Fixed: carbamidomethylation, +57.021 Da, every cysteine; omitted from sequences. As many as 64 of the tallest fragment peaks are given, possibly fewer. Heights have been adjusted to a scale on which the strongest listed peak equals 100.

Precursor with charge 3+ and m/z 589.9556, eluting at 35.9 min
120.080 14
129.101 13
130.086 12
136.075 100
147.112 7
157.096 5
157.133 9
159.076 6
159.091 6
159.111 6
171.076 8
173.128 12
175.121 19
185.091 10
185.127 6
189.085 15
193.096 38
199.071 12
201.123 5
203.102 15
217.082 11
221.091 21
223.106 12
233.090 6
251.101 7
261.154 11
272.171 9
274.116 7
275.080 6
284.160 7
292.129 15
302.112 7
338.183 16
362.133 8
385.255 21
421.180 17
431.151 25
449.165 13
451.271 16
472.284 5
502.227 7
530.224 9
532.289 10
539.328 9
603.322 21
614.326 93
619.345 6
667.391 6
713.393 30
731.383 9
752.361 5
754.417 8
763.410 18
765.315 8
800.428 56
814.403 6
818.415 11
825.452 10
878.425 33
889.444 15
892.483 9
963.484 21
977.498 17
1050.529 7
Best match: GYALNCTVASQAM(ox)PLR, 99%
Monoisotopic mass: 1766.8444 Da
Matched intensity: 33%
Bonds covered: 9 of 15
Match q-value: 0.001
Protein match: T-complex protein 1 subunit alpha (cct-1, P41988)
Position in protein: 216-231
Organism: Caenorhabditis elegans
Residues whose order the peaks leave open: G1-Y2, L4-V8, P14-L15
Identified fragments: [(136.075, "immonium Y"), (193.096, "a2"), (603.322, "y5"), (385.255, "y3"), (221.091, "b2"), (175.121, "y1"), (889.444, "y8"), (292.129, "b3"), (818.415, "y7"), (825.452, "y8-64"), (532.289, "y4"), (539.328, "y5-64"), (731.383, "y6"), (754.417, "y7-64"), (502.227, "b5-17"), (274.116, "b3-18")]

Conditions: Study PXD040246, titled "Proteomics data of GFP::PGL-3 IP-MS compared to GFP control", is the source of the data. Sample source (organism): Caenorhabditis elegans. Conditions of this sample: material: embryos; treatment: heat stress (26 °C); extract: GFP-Trap immunoprecipitation. Enzyme used for proteolysis: trypsin. Fragmentation by HCD; spectra measured on Orbitrap Exploris 480.